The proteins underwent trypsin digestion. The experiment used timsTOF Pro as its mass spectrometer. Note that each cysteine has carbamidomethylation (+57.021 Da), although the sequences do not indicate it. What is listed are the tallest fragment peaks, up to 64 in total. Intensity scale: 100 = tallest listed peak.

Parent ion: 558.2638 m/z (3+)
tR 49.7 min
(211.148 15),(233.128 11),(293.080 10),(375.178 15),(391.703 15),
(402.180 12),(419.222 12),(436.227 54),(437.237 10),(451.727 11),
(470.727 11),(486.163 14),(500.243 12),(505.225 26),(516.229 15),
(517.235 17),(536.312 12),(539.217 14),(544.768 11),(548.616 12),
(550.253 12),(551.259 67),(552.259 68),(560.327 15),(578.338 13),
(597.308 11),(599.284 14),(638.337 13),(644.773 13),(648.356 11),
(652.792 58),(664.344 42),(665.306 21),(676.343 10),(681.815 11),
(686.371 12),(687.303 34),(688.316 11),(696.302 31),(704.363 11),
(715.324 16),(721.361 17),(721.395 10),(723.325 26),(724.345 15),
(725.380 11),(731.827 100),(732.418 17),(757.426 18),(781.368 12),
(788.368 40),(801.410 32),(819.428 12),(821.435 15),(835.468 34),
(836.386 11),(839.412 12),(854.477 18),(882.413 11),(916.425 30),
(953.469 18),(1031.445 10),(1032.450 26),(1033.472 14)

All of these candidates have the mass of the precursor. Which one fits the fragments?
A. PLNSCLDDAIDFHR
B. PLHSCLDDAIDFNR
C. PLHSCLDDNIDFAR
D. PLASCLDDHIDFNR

It's D: PLASCLDDHIDFNR.

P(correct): 0.99
Peak identities: 436.227 (y3) | 551.259 (y4) | 664.344 (y5) | 801.410 (y6) | 916.425 (y7) | 1031.445 (y8) | 516.229 (y8^2) | 652.792 (y10^2) | 696.302 (y11^2) | 731.827 (y12^2) | 788.368 (y13^2) | 211.148 (b2) | 505.225 (b9^2) | 687.303 (y11-H2O^2) | 552.259 (p-H2O^3)